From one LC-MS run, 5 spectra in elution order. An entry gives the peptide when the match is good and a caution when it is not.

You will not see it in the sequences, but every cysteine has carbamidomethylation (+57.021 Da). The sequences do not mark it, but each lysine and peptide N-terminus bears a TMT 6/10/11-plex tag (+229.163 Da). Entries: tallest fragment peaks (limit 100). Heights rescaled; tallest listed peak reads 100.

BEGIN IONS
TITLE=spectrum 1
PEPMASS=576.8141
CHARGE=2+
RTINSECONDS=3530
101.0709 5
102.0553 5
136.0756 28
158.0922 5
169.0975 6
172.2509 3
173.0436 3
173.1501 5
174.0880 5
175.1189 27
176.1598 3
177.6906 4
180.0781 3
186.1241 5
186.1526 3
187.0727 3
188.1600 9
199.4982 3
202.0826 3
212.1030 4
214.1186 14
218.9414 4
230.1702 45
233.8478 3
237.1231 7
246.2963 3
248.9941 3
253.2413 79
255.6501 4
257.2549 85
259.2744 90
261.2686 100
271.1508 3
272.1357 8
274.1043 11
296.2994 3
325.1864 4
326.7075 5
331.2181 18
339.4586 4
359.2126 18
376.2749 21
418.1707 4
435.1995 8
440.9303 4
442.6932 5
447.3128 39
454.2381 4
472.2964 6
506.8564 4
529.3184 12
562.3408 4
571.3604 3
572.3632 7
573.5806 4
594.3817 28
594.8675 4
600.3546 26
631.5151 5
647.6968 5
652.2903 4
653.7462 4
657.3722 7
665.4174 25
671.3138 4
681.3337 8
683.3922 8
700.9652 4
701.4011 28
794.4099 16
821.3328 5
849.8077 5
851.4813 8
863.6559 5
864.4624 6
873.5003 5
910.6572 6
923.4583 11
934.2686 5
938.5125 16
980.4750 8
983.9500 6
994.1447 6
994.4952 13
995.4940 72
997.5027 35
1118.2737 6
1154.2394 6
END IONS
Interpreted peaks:
230.1702: cleaved tag
136.0756: Imm-Y
701.4011: b5
175.1189: y1
600.3546: b4
359.2126: b1
331.2181: a1
794.4099: y7
529.3184: b3
272.1357: y2-NH3
435.1995: y3-NH3
681.3337: y6
683.3922: b5-H2O
572.3632: a4
472.2964: b2
864.4624: b6
102.0553: Imm-E
158.0922: y1-NH3
271.1508: y2-H2O
ID: EIGATYNR (probable, 95%)

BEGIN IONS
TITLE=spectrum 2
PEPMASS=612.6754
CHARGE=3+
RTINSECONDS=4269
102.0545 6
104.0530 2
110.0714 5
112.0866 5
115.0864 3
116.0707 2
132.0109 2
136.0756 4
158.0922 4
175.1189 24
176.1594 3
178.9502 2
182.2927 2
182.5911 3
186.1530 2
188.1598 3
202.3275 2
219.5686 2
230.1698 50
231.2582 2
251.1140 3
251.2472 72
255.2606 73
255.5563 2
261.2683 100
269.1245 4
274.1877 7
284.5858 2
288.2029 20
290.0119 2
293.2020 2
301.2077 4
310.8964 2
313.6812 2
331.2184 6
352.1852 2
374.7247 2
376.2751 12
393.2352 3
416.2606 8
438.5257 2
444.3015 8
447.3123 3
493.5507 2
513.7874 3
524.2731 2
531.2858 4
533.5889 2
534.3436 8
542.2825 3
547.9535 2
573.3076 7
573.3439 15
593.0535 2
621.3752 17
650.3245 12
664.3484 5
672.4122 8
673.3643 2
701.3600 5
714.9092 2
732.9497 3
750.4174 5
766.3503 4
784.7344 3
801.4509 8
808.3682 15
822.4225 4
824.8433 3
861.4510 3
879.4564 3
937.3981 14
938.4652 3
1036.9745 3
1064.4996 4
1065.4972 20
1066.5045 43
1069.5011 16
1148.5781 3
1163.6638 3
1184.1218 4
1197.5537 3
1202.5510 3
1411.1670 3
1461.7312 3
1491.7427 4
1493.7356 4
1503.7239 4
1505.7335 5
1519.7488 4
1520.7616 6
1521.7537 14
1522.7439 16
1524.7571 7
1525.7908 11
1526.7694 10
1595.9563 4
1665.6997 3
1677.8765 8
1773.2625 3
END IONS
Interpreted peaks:
230.1698: cleaved tag
621.3752: y4
573.3439: b3
376.2751: y1
444.3015: b2
801.4509: b5
672.4122: b4
534.3436: y3
331.2184: b1
102.0545: Imm-E
112.0866: Imm-R-NH3
750.4174: y5
861.4510: y6-H2O
447.3123: y2
879.4564: y6
ID: TLEVEREESSAK (probable, 90%)

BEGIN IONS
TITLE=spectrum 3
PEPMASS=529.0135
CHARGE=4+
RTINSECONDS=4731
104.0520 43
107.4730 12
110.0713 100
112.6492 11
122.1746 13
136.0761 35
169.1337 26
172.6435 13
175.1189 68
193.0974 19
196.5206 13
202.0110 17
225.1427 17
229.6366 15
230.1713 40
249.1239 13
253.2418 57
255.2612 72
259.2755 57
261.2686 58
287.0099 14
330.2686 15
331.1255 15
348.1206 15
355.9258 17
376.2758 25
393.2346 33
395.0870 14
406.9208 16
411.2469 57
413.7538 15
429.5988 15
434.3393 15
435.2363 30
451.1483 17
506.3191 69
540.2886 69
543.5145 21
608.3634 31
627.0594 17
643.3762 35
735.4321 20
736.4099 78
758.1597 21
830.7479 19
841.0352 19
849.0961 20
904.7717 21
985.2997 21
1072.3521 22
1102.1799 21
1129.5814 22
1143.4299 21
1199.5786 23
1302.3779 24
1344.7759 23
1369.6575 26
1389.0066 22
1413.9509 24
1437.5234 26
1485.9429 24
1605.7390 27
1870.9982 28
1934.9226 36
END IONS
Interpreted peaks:
110.0713: Imm-H
736.4099: y6
506.3191: b2
540.2886: y4
175.1189: y1
411.2469: y3
104.0520: Imm-M
230.1713: cleaved tag
136.0761: Imm-Y
643.3762: b3
393.2346: b1
331.1255: internal-TND
ID: YLHTNDADSMPVEHVR (probable, 90%)

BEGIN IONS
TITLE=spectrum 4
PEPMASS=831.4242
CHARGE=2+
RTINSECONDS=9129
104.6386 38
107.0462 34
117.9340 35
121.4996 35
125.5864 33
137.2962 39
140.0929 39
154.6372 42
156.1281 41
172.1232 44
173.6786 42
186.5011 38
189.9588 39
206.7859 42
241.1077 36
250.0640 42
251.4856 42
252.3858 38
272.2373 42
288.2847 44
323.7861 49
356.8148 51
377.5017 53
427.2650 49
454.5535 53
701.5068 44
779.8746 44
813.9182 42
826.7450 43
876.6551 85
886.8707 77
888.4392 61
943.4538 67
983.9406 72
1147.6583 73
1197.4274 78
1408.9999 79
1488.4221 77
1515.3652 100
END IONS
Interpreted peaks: no assignments
ID: unidentified

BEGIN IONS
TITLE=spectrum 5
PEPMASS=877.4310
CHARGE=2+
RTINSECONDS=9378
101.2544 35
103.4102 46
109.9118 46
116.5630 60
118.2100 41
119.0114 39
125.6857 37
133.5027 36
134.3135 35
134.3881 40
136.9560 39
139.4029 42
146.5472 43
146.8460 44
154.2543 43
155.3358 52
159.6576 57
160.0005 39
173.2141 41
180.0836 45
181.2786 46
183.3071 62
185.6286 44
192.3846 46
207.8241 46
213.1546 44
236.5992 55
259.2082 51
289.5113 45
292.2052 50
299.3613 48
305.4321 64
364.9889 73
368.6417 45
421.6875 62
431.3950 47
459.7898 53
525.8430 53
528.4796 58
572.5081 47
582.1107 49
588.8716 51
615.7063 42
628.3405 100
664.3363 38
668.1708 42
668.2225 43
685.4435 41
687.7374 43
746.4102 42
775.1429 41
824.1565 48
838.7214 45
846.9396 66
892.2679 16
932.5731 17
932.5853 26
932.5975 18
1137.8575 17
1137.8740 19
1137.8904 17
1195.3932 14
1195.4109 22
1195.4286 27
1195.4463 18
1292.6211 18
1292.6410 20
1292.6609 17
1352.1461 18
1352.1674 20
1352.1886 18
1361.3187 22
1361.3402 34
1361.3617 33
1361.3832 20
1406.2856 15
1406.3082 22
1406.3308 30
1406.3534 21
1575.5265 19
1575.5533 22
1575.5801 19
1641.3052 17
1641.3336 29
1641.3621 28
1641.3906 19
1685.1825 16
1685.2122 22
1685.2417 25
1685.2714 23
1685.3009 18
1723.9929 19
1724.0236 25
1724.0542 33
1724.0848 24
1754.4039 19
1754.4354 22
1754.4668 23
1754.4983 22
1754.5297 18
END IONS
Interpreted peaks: no assignments
ID: no peptide assigned

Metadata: The origin of the sample is Mytilus galloprovincialis. Sample details: run type: fraction series; material: gills; mixed conditions: control, solvent control (acetone) and TDCPP 10 µg/L at 7 and 28 days; extract: high pH reversed-phase peptide fraction; fraction: fraction 2. The digesting enzyme was trypsin. The instrument was LTQ Orbitrap Elite.